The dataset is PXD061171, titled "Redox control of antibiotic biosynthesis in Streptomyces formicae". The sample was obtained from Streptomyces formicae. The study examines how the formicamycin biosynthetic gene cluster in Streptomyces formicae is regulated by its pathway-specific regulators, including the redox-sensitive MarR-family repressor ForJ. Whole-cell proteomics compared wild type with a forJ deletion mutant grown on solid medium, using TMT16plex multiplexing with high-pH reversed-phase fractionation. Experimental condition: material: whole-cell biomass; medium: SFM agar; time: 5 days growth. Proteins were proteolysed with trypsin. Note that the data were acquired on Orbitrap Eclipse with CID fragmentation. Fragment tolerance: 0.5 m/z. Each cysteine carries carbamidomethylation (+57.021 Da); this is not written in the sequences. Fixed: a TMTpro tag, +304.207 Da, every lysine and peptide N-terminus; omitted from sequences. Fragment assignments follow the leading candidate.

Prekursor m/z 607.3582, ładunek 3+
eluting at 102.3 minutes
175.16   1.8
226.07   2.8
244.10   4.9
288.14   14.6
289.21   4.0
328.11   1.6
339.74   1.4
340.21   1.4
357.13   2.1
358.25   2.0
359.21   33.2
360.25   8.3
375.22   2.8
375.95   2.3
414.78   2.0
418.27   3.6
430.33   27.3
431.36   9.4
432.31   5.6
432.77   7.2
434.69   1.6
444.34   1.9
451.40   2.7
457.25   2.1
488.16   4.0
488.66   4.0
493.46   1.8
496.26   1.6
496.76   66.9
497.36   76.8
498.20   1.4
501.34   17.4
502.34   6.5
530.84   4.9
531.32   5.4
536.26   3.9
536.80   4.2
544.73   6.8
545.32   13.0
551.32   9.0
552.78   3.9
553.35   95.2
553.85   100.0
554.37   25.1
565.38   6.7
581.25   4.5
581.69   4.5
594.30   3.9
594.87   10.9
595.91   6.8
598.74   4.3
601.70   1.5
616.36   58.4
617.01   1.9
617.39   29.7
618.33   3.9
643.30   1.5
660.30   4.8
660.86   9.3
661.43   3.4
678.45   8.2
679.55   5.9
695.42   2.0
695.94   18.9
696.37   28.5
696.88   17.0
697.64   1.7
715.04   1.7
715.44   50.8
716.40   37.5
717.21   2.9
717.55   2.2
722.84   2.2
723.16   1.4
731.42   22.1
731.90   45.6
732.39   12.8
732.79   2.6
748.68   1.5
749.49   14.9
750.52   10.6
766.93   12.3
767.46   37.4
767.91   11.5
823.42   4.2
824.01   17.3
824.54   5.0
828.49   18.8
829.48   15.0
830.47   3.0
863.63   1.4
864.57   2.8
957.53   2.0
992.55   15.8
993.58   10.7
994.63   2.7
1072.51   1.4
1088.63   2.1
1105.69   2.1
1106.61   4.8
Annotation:
* 288.14 = y2
* 359.21 = y3
* 360.25 = y3 M+1
* 418.27 = b1
* 430.33 = y4
* 431.36 = y4 M+1
* 496.76 = b6^2+
* 501.34 = y5
* 502.34 = y5 M+1
* 536.26 = y10^2+
* 553.35 = b7^2+
* 565.38 = b2
* 616.36 = y6
* 660.86 = b9^2+
* 678.45 = b3
* 696.37 = b10^2+
* 715.44 = y7
* 731.90 = b11^2+
* 749.49 = b4
* 766.93 = b12^2+
* 828.49 = y8
* 957.53 = y9
* 992.55 = b6
* 993.58 = b6 M+1
* 1088.63 = b7-NH3
* 1105.69 = b7
First choice: IFLANELVDAAALR
Estimated confidence: 99%
Modified residues: only the fixed ones
Formula: C77[13C]7H139N19[15N]2O23
Monoisotopic mass: 1819.0528 Da
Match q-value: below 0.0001
From protein: Low-specificity D-threonine aldolase (KY5_5127c, A0A291QFC8)
Organism: Streptomyces formicae
Observed mass: 1819.053 Da